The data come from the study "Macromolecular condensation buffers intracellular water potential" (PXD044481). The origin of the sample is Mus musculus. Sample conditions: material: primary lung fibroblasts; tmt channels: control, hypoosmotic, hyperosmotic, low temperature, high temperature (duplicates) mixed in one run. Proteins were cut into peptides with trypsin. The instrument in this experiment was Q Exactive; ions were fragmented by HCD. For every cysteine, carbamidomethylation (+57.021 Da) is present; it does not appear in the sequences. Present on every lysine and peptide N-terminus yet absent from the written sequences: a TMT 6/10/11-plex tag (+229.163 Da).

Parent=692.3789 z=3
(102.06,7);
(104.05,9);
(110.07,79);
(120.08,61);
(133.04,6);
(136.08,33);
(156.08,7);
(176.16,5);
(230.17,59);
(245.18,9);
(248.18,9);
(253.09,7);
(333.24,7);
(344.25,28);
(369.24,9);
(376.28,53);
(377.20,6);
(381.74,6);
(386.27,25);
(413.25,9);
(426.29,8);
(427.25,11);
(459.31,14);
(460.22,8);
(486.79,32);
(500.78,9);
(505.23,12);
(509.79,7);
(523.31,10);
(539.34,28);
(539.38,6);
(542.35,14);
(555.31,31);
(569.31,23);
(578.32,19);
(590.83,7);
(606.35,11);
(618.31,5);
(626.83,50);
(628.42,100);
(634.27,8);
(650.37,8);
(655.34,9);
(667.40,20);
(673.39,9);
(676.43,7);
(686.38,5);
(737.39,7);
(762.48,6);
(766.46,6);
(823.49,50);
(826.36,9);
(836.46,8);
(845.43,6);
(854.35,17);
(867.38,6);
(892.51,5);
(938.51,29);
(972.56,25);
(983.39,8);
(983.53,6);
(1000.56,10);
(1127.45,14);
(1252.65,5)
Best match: RPPLCFHN[Deamidated]GVQYK, very strong
Modified residues: deamidation on N8; Calculated mass: 2074.1188 Da; Explained intensity: 58%; Bonds covered: 9 of 12; Protein's organism: Mus musculus; Observed mass: 2074.115 Da
Assigned peaks: immonium H at 110.07, immonium F at 120.08, immonium C(cam) at 133.04, immonium Y at 136.08, intact tag at 230.17, int. HN[Deamidated] at 253.09, y1 at 376.28, b1 at 386.27, b5++ at 427.25, b6++ at 500.78, y2 at 539.34, b7++ at 569.31, b8-NH3++ at 618.31, b8++ at 626.83, y3-NH3 at 650.37, b9++ at 655.34, y3 at 667.40, b4-NH3 at 676.43, precursor-H2O+++ at 686.38, y4 at 766.46, y5 at 823.49, b5-NH3 at 836.46, y12++ at 845.43, y6 at 938.51, a6 at 972.56, b6-NH3 at 983.53, b6 at 1000.56, b8 at 1252.65